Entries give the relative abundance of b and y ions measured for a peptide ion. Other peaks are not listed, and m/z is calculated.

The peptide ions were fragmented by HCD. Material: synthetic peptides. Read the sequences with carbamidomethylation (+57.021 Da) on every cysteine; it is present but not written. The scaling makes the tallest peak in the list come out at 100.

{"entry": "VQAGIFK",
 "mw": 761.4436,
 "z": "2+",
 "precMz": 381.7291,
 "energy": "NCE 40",
 "moz": [147.113,228.134,268.166,294.181,299.171,407.265,464.287,535.324,663.382],
 "abundance": [53,16,2,100,2,6,17,21,4],
 "assignment": ["y1","b2","y5^2+","y2","b3","y3","y4","y5","y6"]}

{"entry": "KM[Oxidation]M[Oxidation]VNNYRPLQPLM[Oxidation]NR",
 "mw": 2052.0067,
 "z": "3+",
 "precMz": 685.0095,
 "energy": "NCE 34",
 "moz": [175.119,276.138,289.162,323.671,549.281,570.819,646.334,652.351,709.372,766.394,774.393,815.928,889.445,962.963,984.530],
 "abundance": [100,34,19,16,11,7,60,34,16,78,12,89,48,15,39],
 "assignment": ["y1","b2","y2","y5^2+","y4","y9^2+","y5","y10^2+","y11^2+","y12^2+","y6","y13^2+","y14^2+","y15^2+","y8"]}

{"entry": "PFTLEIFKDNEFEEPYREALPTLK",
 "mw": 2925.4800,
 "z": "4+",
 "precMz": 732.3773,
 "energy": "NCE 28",
 "moz": [147.113,245.128,260.197,346.176,458.297,459.260,546.292,588.303,594.343,603.314,658.864,667.835,693.685,701.387,719.349,723.385,742.707,780.402,786.043,796.920,823.416,823.737,848.455,861.111,861.441,870.412,889.771,894.794,918.462,943.816,975.976,1040.023,1113.557,1170.099,1178.560,1234.621,1235.102,1334.152,1334.663],
 "abundance": [11,50,4,22,8,6,6,14,16,1,12,3,10,9,2,18,14,18,4,21,31,40,7,22,43,3,5,100,10,38,17,6,9,2,2,2,5,1,3],
 "assignment": ["y1","b2","y2","b3","y4","b4","b9^2+","b5","y10^2+","b10^2+","y11^2+","b11^2+","y17^3+","b6","b17^3+","y12^2+","y18^3+","y19^3+","b19^3+","y13^2+","y20^3+","b20^3+","b7","y21^3+","y14^2+","b14^2+","b22^3+","y22^3+","y15^2+","y23^3+","y16^2+","y17^2+","y18^2+","y19^2+","b19^2+","y20^2+","b20^2+","b22^2+","b11"]}

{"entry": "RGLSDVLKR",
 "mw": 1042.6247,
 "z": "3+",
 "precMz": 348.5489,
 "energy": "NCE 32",
 "moz": [175.119,208.653,214.130,258.187,303.214,315.700,327.214,359.216,414.246,416.298,435.264,444.269,515.366,529.273,628.341,630.393,717.425,741.425,887.531],
 "abundance": [34,5,8,6,37,1,14,1,12,59,1,3,11,100,9,6,3,1,1],
 "assignment": ["y1","y3^2+","b2","y4^2+","y2","y5^2+","b3","y6^2+","b4","y3","b8^2+","y8^2+","y4","b5","b6","y5","y6","b7","y8"]}

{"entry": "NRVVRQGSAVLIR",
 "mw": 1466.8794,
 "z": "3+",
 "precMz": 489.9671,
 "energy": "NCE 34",
 "moz": [175.119,201.147,250.681,271.151,288.203,313.198,370.220,377.228,401.287,405.738,449.254,469.288,484.773,534.307,549.841,571.393,590.849,599.375,625.389,647.391,658.425,715.446,843.505],
 "abundance": [71,1,2,8,10,28,7,3,29,2,4,15,16,55,31,23,100,60,6,36,15,22,16],
 "assignment": ["y1","y3^2+","y4^2+","b2","y2","b5^2+","b3","b6^2+","y3","b7^2+","b8^2+","b4","b9^2+","b10^2+","y10^2+","y5","b11^2+","y11^2+","b5","b12^2+","y6","y7","y8"]}

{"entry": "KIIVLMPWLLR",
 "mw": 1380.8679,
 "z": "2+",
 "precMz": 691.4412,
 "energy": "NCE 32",
 "moz": [175.119,355.270,454.339,684.419,815.460,928.544,1027.612,1140.696,1253.780],
 "abundance": [19,9,12,48,54,61,67,100,25],
 "assignment": ["y1","b3","b4","y5","y6","y7","y8","y9","y10"]}

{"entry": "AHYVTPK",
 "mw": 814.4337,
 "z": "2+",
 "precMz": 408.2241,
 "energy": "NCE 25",
 "moz": [147.113,209.103,244.166,345.213,372.167,372.706,572.283,607.345],
 "abundance": [34,100,50,12,20,81,14,84],
 "assignment": ["y1","b2","y2","y3","b3","y6^2+","b5","y5"]}

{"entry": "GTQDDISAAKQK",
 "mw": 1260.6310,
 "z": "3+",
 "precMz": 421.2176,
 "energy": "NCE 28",
 "moz": [147.113,159.076,237.655,273.174,275.171,287.135,316.690,373.232,402.162,403.266,430.745,474.303,488.259,517.189,545.341,552.288,558.270,630.273,632.373,745.457,860.484,975.511],
 "abundance": [9,34,4,8,13,1,29,24,1,14,19,31,54,3,42,35,1,1,100,10,11,7],
 "assignment": ["y1","b2","y4^2+","y5^2+","y2","b3","y6^2+","y7^2+","b4","y3","y8^2+","y4","y9^2+","b5","y5","y10^2+","b11^2+","b6","y6","y7","y8","y9"]}